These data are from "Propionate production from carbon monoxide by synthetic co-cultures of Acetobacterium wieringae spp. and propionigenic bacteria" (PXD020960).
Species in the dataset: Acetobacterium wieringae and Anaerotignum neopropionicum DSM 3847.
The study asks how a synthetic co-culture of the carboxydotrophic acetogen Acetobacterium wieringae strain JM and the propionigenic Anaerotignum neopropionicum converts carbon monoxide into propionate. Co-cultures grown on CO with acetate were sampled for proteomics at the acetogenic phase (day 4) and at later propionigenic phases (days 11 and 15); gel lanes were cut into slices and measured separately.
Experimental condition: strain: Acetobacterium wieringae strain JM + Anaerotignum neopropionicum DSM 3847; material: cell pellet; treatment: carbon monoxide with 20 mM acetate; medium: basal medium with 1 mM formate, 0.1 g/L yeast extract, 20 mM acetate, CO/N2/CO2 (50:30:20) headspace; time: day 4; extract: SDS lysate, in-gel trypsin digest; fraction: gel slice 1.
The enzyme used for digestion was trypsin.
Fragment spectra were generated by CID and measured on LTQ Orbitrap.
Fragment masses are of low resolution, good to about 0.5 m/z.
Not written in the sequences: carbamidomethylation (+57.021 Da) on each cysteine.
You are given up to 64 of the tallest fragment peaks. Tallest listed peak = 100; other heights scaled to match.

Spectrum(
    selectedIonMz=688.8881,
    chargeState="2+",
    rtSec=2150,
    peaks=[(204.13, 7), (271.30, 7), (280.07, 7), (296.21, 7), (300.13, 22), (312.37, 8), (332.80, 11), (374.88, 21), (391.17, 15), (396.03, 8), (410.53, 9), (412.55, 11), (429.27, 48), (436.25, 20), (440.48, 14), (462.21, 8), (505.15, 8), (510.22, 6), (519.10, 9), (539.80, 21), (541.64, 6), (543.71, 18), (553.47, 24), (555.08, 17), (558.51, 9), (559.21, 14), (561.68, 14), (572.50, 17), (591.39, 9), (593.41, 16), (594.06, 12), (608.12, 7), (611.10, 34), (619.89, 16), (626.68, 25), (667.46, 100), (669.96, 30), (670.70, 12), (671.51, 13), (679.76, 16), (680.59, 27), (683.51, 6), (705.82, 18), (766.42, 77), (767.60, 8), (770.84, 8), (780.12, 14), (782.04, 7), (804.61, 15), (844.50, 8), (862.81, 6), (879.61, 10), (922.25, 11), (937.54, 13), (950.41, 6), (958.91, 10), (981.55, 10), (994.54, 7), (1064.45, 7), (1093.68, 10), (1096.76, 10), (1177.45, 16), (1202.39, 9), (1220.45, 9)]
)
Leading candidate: [Gln->pyro-Glu]-QALTTLVNLQHR
ID confidence: confident
PTMs: cyclisation to pyroglutamate on the N-terminus
Backbone bonds with an ion: 7 of 11
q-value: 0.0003
Precursor neutral mass: 1375.762 Da
Peak annotations:
- b3, 296.21
- y2, 312.37
- y3 or y7(2+), 440.48
- y9(2+), 541.64
- y4, 553.47
- b6-H2O, 593.41
- y5, 667.46
- y6, 766.42
- y6 M+1, 767.60
- y7, 879.61
- b9, 937.54